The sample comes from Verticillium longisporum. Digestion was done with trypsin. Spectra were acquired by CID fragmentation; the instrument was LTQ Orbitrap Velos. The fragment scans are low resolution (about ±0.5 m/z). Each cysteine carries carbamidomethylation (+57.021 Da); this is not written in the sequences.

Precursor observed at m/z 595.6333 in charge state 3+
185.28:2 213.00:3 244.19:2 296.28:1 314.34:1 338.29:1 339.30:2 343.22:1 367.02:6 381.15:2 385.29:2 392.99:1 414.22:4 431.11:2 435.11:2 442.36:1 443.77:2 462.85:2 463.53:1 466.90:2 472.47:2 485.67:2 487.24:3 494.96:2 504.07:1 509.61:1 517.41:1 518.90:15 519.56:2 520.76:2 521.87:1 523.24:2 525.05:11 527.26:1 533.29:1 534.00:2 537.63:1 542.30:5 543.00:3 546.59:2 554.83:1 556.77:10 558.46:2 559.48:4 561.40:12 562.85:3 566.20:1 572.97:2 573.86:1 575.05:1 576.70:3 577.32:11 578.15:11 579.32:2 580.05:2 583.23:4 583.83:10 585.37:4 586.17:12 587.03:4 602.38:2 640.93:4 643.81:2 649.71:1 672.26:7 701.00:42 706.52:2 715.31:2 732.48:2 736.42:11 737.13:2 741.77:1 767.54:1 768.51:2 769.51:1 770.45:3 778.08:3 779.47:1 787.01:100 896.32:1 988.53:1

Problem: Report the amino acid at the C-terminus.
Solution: Q, glutamine.

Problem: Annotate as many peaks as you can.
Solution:
  213.00 b2
  367.02 b4-H2O
  487.24 y4
  518.90 y15-H2O^3
  525.05 y15^3
  543.00 b11^2
  583.23 b12-H2O^2
  672.26 y12^2
  701.00 y13^2 or y6
  736.42 y14^2
  787.01 y15^2

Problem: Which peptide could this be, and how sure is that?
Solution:
* VITAGGKPEACVDDKPQ: 0.99

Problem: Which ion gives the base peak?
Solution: The signal at m/z 787.01 corresponds to y15^2, namely the last 15 residues (TAGGKPEACVDDKPQ), charge 2+.

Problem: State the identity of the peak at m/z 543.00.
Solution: m/z 543.00 is identified as b11^2, representing the first 11 residues (VITAGGKPEAC), charge 2+.